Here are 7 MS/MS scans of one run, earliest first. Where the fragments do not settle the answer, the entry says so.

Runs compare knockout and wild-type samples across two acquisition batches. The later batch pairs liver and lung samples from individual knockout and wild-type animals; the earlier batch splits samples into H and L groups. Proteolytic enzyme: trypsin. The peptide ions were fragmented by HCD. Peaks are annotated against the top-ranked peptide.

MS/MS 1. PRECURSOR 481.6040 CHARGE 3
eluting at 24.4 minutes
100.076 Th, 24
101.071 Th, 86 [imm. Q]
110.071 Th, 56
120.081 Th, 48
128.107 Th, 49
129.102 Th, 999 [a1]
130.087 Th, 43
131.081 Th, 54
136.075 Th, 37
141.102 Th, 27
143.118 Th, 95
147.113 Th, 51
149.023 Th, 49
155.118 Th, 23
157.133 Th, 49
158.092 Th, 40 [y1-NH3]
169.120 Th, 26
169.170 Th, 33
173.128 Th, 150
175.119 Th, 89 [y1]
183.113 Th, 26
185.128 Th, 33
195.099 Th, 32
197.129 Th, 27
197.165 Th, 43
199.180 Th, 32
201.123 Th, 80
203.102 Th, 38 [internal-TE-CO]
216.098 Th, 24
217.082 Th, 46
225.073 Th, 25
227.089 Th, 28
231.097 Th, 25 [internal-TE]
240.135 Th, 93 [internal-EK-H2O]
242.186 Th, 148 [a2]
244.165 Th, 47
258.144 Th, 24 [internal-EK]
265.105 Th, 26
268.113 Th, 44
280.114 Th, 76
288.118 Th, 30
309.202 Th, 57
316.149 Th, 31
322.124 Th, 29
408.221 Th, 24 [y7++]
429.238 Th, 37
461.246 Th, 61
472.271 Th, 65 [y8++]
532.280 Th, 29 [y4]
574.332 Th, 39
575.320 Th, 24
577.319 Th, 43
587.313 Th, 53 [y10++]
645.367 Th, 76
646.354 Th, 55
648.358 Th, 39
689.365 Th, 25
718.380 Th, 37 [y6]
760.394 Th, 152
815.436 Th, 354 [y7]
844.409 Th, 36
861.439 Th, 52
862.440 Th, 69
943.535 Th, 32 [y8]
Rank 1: (+57.02)-VITEKPSVQTQR
Probability correct: 0.70
Other candidates: other [0.30]

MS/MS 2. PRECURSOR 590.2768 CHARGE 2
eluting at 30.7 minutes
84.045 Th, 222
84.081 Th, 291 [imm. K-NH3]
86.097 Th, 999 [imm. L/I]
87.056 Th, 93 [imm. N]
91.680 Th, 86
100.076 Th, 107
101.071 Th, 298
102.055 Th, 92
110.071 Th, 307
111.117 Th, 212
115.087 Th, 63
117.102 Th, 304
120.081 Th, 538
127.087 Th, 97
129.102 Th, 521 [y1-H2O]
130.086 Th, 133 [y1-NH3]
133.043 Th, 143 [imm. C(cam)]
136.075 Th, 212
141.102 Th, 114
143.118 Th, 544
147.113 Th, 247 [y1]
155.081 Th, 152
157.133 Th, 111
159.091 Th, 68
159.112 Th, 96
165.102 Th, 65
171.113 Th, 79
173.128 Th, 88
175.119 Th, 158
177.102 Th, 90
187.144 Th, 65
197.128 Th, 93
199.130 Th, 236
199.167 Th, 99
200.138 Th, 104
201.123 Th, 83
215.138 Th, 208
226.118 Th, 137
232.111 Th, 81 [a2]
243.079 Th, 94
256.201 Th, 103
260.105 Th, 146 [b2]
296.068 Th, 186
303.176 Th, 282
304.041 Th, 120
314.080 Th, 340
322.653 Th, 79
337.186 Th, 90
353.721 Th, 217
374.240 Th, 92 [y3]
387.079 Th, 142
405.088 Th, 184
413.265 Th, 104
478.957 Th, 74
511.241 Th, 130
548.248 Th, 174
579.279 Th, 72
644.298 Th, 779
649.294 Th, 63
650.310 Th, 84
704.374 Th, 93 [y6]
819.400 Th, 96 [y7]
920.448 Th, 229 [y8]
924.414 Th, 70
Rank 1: VC(+57.02)TDC(+57.02)GINLK
Probability correct: 0.85
Other candidates: other [0.15]

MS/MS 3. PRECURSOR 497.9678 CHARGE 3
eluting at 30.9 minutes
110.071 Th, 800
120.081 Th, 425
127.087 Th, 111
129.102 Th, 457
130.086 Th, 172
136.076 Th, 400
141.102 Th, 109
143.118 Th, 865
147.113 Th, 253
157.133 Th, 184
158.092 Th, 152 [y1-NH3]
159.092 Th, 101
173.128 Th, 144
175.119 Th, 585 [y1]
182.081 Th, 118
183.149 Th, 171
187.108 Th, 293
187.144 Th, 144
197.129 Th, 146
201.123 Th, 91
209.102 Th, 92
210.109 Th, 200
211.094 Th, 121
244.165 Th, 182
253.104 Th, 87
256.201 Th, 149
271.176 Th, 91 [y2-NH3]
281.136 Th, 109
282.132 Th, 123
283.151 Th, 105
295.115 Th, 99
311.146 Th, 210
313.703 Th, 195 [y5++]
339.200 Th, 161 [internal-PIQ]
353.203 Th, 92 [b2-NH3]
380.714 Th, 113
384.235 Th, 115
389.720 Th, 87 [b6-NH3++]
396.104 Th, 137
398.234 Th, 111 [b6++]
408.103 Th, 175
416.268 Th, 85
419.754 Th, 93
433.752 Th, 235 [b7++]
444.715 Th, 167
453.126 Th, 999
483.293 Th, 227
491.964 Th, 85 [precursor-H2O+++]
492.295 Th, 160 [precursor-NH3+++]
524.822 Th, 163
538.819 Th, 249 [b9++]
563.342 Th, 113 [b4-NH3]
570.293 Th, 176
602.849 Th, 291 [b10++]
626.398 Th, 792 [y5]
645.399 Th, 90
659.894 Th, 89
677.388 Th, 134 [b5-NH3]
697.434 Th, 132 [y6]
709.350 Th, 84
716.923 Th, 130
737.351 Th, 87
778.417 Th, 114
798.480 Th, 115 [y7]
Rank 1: (+57.02)-RRPLNTAPIQLR
Probability correct: 0.70
Other candidates: other [0.30]

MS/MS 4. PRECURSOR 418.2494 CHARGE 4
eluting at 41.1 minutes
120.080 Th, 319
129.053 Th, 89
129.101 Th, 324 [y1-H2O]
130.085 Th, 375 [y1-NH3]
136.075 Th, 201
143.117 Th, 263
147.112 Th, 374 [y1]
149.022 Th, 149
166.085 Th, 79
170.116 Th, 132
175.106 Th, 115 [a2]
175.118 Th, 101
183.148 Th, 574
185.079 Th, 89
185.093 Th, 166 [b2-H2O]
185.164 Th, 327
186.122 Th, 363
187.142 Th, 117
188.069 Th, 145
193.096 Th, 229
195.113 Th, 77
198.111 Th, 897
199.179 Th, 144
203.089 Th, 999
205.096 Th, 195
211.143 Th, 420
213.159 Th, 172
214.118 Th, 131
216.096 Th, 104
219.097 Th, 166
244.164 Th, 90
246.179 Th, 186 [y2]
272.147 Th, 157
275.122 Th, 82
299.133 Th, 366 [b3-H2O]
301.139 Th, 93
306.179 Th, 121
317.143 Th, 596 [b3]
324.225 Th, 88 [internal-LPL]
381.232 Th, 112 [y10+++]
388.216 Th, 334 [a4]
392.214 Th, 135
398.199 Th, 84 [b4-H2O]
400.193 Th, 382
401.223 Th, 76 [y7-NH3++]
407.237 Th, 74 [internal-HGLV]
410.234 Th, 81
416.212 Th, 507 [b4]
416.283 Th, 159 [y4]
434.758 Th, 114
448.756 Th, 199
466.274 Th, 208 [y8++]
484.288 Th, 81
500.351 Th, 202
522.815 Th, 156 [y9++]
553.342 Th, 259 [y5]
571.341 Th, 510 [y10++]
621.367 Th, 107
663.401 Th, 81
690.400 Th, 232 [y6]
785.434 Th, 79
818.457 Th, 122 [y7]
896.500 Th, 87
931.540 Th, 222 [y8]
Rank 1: TTNVLPLLQHHGLVK
Probability correct: 0.99

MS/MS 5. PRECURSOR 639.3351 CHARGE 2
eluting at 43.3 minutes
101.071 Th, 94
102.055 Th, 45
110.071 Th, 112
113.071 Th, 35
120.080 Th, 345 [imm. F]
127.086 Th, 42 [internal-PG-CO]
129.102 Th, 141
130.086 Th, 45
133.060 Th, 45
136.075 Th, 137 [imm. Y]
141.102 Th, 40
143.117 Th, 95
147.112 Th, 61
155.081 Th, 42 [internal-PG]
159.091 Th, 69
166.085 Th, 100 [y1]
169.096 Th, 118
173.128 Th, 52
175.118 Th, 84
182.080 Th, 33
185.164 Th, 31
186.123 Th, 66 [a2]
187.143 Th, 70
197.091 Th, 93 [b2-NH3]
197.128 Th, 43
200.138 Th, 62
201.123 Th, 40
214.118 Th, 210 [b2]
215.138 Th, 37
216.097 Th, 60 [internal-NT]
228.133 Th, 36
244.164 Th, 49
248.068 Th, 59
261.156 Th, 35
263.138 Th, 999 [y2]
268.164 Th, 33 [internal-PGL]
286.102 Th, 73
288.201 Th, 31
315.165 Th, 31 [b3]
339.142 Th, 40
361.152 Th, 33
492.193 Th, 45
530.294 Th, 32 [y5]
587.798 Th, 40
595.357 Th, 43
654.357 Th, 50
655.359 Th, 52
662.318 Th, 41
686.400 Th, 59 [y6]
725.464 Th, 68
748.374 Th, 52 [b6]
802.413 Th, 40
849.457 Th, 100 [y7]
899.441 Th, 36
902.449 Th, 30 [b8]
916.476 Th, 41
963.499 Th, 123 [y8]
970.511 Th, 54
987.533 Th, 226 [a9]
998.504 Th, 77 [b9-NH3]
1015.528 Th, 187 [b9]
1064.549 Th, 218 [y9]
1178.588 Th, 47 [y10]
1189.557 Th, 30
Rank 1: VNTNYRPGLPF
Probability correct: 0.99

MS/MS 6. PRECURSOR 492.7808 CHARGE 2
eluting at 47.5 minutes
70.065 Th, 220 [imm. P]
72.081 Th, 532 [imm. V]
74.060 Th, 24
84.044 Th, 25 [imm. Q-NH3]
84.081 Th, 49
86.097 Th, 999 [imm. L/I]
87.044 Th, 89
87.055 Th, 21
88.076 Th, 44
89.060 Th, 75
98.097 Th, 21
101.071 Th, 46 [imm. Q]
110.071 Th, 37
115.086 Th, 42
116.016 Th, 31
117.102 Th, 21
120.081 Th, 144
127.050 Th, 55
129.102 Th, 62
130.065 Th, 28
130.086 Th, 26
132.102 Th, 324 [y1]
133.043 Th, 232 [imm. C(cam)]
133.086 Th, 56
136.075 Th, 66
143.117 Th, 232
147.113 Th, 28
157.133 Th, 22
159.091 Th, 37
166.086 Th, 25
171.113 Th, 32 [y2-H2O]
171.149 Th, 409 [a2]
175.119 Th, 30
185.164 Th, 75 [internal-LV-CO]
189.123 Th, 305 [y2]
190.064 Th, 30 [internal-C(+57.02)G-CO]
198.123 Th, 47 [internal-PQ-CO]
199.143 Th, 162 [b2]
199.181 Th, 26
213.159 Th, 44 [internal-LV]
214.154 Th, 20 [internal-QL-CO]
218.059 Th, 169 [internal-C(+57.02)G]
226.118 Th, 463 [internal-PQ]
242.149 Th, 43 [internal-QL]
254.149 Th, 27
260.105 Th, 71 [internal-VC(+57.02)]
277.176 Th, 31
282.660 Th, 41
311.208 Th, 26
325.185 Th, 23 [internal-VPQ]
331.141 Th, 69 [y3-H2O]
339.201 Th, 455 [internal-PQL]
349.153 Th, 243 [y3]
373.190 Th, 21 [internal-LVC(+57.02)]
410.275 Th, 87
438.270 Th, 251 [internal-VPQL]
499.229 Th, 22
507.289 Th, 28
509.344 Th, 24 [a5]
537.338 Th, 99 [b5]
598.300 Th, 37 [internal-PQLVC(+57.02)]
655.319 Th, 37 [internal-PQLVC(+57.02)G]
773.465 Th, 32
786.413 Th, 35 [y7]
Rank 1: VVPQLVC(+57.02)GL
Probability correct: 0.98

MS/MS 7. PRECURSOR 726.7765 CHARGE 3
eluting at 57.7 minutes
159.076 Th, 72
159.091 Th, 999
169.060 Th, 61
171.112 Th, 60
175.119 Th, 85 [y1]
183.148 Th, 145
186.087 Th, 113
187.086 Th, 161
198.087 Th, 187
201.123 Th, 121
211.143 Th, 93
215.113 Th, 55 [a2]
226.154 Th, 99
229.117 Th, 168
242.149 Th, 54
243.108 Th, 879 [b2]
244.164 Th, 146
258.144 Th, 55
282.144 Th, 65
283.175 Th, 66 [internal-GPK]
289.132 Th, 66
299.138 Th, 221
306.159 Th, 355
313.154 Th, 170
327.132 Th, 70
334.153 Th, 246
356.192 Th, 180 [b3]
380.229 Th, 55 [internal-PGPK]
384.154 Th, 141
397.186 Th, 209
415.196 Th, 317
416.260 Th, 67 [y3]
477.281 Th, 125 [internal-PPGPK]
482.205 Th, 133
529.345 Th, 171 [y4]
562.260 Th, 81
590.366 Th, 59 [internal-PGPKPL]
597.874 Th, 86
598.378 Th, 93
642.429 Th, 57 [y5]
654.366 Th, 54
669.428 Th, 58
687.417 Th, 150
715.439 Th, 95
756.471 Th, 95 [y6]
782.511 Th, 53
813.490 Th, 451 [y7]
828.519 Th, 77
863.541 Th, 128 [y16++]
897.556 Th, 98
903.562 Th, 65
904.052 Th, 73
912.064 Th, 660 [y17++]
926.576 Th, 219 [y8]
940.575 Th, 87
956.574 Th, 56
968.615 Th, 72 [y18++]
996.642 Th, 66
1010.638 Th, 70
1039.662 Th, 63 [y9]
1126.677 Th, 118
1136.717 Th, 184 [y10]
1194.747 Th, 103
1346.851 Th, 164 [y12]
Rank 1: (+57.02)-GQLPPGPKPLPILGNLLQLR
Probability correct: 0.75
Other candidates: other [0.25]